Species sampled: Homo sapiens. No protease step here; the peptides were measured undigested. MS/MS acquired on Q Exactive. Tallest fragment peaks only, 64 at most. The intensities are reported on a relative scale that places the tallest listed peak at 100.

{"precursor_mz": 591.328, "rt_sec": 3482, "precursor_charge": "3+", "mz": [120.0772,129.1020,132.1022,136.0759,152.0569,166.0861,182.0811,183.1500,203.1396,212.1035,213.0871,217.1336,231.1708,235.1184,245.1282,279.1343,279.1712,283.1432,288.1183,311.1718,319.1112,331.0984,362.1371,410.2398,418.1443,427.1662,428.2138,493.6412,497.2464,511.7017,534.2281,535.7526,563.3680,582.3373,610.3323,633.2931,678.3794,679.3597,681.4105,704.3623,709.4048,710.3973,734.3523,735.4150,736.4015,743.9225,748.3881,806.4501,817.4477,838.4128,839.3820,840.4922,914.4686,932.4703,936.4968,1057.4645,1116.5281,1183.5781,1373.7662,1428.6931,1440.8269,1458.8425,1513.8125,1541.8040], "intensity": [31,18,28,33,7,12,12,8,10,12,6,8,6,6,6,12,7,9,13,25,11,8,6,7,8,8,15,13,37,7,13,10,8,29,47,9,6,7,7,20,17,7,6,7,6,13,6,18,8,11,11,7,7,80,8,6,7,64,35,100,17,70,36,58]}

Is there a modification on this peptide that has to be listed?
No.

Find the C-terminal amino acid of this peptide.
L/I (leucine or isoleucine).

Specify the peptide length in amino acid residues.
Number of residues: 15.

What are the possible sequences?
SPKDYIIDPRENIVI (secure)

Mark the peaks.
132.10 -> y1 | 231.17 -> y2 | 840.49 -> y7 | 428.21 -> b4 | 704.36 -> b6 | 817.45 -> b7 | 932.47 -> b8 | 1541.80 -> b13 | 582.34 -> y10-H2O^2 | 914.47 -> b8-H2O | 1513.81 -> a13 | 497.25 -> int. PREN | 610.33 -> int. PRENI | 709.40 -> int. PRENIV | 136.08 -> imm Y

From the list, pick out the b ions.
b4, b6, b7, b8 and b13.

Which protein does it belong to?
Neuronal cell adhesion molecule (NRCAM, Q92823), residues 52 to 66.

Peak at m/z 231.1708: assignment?
m/z 231.1708 = y2; the last 2 residues (VI), charge 1+.

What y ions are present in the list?
y1, y2 and y7.